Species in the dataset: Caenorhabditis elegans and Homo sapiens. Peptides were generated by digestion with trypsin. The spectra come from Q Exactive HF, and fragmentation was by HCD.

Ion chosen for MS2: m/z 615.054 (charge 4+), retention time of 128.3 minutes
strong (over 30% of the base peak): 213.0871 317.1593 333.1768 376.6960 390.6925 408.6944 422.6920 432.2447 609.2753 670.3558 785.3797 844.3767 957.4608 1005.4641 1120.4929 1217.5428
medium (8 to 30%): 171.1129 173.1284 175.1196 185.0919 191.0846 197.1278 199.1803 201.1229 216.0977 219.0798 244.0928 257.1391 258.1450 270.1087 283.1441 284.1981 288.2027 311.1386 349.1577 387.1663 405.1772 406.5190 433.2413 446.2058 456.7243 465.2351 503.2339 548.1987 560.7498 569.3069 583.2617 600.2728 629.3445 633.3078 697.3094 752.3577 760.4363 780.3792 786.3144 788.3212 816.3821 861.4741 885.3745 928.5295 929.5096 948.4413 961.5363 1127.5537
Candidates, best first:
1. M(ox)ANIHNFILGLPDGYDTHVGEK - 0.99
Mods: oxidation on M1
Theoretical neutral mass: 2456.1794 Da
Cleavages seen: 15 of 21
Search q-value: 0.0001
Protein match: ABC-type xenobiotic transporter (pgp-2, A0A0K3AQN5)
Protein positions: 1167-1188
Residues the ladder does not order: M1-A2, N3-I4, L9-L11, G20-K22
Interpreted peaks: 171.1129 [internal-LG], 185.0919 [internal-PD-CO], 191.0846 [a2], 213.0871 [internal-PD], 219.0798 [b2], 258.1450 [y2-H2O], 270.1087 [internal-PDG], 284.1981 [internal-ILG], 333.1768 [y3], 349.1577 [b6++], 406.5190 [y11+++], 422.6920 [b7++], 432.2447 [y4], 446.2058 [b4], 503.2339 [y9++], 548.1987 [internal-PDGYD], 560.7498 [y10++], 569.3069 [y5], 583.2617 [b5], 600.2728 [y11-H2O++], 609.2753 [y11++], 633.3078 [b6-CH4SO], 670.3558 [y6], 697.3094 [b6], 780.3792 [b7-CH4SO], 785.3797 [y7], 816.3821 [a7], 844.3767 [b7], 948.4413 [y8], 957.4608 [b8], 1005.4641 [y9], 1120.4929 [y10], 1217.5428 [y11]